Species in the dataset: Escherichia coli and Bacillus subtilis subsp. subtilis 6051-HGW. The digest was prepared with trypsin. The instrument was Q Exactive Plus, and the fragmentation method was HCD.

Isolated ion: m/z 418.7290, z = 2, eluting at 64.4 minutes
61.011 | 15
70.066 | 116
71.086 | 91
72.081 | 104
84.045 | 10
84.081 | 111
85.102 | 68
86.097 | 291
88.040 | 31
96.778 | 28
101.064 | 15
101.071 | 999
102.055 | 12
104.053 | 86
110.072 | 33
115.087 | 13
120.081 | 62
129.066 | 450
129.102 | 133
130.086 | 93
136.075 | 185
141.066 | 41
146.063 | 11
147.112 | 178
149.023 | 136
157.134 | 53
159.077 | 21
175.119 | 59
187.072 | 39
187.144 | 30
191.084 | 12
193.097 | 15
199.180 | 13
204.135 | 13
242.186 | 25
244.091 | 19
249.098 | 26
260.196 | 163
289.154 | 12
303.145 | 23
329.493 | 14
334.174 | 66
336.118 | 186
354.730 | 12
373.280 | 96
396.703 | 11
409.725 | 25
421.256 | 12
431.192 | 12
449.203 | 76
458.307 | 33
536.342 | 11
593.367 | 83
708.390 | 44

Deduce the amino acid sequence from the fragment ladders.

The precursor m/z of 418.7290 at charge 2+ translates to a neutral mass of 835.443 Da.

y ladder, starting at 19.018 for water plus a proton, read from the C-terminus:
y1 147.112: +128.094 = K
y2 260.196: +113.084 = L/I
y3 373.280: +113.084 = L/I
y4 536.342: +163.062 = Y
y5 593.367: +57.025 = G
y6 708.390: +115.023 = D
Delta mass, final y ion to intact peptide (MH+): 128.06 = perhaps Q, or A + G (order unknown)

b-ion series, N-terminus onward, starting at 1.007 (a proton):
b ion 129.066: +128.059 = perhaps Q, or A + G (order unknown)
b ion 244.091: +115.025 = D

That gives <128.059>DGYLLK; these steps do not settle the rest. Any L could be I.

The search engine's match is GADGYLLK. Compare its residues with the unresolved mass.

GA weighs 128.059, for the gap of 128.059.
Its calculated mass is 835.444 Da, and the precursor gives 835.443.

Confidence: 0.99
Peak assignments:
84.081: immonium K-NH3
86.097: immonium L/I
88.040: immonium D
101.071: a2+
129.066: b2+
129.102: y1-H2O+
130.086: y1-NH3+
136.075: immonium Y
147.112: y1+
159.077: internal-AD-CO
187.072: internal-AD
242.186: y2-H2O+
244.091: b3+
260.196: y2+
334.174: internal-GYL
336.118: internal-DGY
373.280: y3+
409.725: prec-H2O++
449.203: internal-DGYL
536.342: y4+
593.367: y5+
708.390: y6+